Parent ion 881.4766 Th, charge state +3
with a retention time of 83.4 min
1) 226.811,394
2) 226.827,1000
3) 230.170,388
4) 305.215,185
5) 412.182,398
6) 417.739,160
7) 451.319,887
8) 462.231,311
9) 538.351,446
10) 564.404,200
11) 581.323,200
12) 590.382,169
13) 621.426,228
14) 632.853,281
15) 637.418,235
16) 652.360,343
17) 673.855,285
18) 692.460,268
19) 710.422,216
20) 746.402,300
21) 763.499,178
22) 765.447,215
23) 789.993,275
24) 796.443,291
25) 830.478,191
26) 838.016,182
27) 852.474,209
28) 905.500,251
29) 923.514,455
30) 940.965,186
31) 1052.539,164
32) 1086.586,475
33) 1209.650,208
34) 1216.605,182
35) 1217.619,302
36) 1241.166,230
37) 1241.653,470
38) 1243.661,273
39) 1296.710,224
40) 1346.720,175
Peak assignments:
* 451.319 = y1 +K(+304.21)
* 564.404 = y2 +I
* 621.426 = y3 +G
* 692.460 = y4 +A
* 763.499 = y5 +A
* 1209.650 = y9
* 1346.720 = y10 +H
* 673.855 = y10++
* 581.323 = b2 +(+304.21)-FE
* 652.360 = b3 +A
* 765.447 = b4 +I
* 852.474 = b5 +S
* 923.514 = b6 +A
* 1086.586 = b7 +Y
* 1296.710 = b9 +PI
* 905.500 = b6-H2O
* 305.215 = whole tag
Peptide matches:
1. (+304.21)-FEAISAYPIHGMEEAAGIK(+304.21) (very strong, 99%)
Modified residues: a TMTpro tag on the N-terminus and a TMTpro tag on K19
Chemical formula: C108[13C]14H190N24[15N]4O34S
Calculated mass: 2641.4071 Da
Mass error: +0.3 ppm
Measured neutral mass: 2641.408 Da

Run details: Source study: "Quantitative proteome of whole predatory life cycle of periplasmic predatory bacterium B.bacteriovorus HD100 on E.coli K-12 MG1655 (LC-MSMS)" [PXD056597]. Source species: Bdellovibrio bacteriovorus HD100. Proteins were digested with trypsin. Mass spectrometer: Orbitrap Fusion Lumos.